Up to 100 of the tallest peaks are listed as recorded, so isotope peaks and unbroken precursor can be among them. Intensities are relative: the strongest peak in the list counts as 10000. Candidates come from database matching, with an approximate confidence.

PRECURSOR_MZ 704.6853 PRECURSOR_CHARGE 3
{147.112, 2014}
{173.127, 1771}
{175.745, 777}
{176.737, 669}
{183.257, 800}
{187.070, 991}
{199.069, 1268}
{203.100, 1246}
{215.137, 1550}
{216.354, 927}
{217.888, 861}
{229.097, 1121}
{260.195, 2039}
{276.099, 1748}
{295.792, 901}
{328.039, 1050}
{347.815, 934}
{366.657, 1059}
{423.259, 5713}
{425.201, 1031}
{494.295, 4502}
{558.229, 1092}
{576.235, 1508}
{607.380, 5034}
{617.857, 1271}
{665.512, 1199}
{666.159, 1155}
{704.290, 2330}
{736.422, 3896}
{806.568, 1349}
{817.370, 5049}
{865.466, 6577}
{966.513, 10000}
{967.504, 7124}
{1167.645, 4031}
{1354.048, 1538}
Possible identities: {"ADLEM[+15.9949]QIESLTEELAYLK": "confident"}
Molecular formula: C92H150N20O34S; Explained intensity: 60%; Backbone bonds with an ion: 11 of 17; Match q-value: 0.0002; Protein match: Keratin, type I cytoskeletal 10 (KRT10, P13645); Location: 267-284; Neutral mass: 2111.034 Da
Fragment matches: 147.11 -> y1 | 187.07 -> b2 | 215.14 -> LT internal | 260.20 -> y2 | 276.10 -> M[+15.9949]Q internal | 423.26 -> y3 | 494.30 -> y4 | 558.23 -> b5-H2O | 576.24 -> b5 | 607.38 -> y5 | 736.42 -> y6 | 817.37 -> b7 | 865.47 -> y7 | 966.51 -> y8

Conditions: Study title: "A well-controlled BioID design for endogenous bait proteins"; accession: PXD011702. Sample: Homo sapiens. Recorded for this sample: strain: HCT116; material: cells; treatment: doxorubicin and biotin; dose: doxorubicin 1 µM; biotin 50 µM; time: 24 h; medium: McCoy's 5A with dialyzed FBS; extract: streptavidin enrichment of biotinylated proteins. Digestion of the proteins employed trypsin. The data come from Q Exactive. Where isotope peaks gave a fragment's charge, it was converted to its singly charged m/z.